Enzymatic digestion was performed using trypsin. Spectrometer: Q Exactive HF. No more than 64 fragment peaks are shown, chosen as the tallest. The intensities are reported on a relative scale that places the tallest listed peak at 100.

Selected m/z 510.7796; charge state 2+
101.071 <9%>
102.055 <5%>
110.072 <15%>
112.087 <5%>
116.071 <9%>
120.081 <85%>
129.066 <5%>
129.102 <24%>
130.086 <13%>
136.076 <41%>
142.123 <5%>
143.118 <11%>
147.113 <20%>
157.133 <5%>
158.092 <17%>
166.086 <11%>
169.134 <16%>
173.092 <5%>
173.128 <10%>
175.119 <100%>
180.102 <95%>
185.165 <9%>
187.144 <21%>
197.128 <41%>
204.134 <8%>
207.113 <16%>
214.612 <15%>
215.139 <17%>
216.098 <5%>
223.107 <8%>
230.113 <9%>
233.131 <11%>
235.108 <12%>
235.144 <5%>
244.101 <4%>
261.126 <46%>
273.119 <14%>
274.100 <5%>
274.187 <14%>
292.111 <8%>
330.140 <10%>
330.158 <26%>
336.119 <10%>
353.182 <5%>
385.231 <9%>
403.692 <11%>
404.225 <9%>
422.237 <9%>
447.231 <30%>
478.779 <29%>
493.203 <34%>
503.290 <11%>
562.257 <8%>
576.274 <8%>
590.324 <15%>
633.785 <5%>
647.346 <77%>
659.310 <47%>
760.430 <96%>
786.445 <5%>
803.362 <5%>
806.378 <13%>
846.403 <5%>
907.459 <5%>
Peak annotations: 175.12 [y1+ +R], 404.23 [y3+ +TQ], 503.29 [y4+ +V], 590.32 [y5+ +S], 647.35 [y6+ +G], 760.43 [y7+ +L], 907.46 [y8+ +M[Oxidation]], 261.13 [b2+ +LM[Oxidation]], 158.09 [y1-NH3+], 197.13 [b2-CH4SO+], 233.13 [a2+], 478.78 [parent-CH4SO++], 101.07 [Imm-Q], 112.09 [Imm-R-NH3]
Best candidate: LM[Oxidation]LGSVTQR
Certainty: 99%
Alternatives: none
Formula: C42H77N13O14S; Calculated mass: 1019.5434 Da; Error: +1.3 ppm; Intensity explained: 38%; Neutral mass: 1019.545 Da; Residues the ladder does not order: T7-Q8